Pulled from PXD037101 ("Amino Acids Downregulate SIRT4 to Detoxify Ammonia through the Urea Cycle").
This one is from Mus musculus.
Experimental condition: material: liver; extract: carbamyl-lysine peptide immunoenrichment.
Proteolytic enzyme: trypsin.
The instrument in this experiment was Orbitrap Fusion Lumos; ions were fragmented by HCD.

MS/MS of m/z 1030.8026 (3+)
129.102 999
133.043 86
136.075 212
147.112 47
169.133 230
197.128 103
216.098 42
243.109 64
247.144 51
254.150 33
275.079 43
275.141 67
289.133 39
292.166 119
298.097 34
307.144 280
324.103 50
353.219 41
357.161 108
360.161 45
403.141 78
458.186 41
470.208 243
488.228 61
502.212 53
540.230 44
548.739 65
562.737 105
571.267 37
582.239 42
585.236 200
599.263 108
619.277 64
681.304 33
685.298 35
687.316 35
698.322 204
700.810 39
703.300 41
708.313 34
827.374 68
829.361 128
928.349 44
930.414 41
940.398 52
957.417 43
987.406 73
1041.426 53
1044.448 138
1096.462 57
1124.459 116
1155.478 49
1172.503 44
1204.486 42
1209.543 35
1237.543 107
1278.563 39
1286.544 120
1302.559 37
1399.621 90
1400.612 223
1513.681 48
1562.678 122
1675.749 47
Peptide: YKPVC(cam)NQVEC(cam)HLYLNQSQMLDYC(cam)K (prob. 99%)
Chemical formula: C133H204N36O41S4
Intensity explained: 63%
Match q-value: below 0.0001
Organism: Mus musculus
Residues whose order the peaks leave open: Y1-K2, P3-C10
Marked peaks:
147.112	y1 +K
307.144	y2 +C(cam)
470.208	y3 +Y
585.236	y4 +D
698.322	y5 +L
829.361	y6 +M
957.417	y7 +Q
1044.448	y8 +S
1172.503	y9 +Q
1286.544	y10 +N
1399.621	y11 +L
1562.678	y12 +Y
1675.749	y13 +L
292.166	b2 +YK
1278.563	b10
708.313	b11^2 +H
129.102	y1-H2O
289.133	y2-H2O
681.304	y5-NH3
940.398	y7-NH3
1155.478	y9-NH3
275.141	b2-NH3
357.161	int PVC(cam)
360.161	int MLD
403.141	int C(cam)NQ
502.212	int VC(cam)NQ
599.263	int PVC(cam)NQ
133.043	Imm-C(cam)
136.075	Imm-Y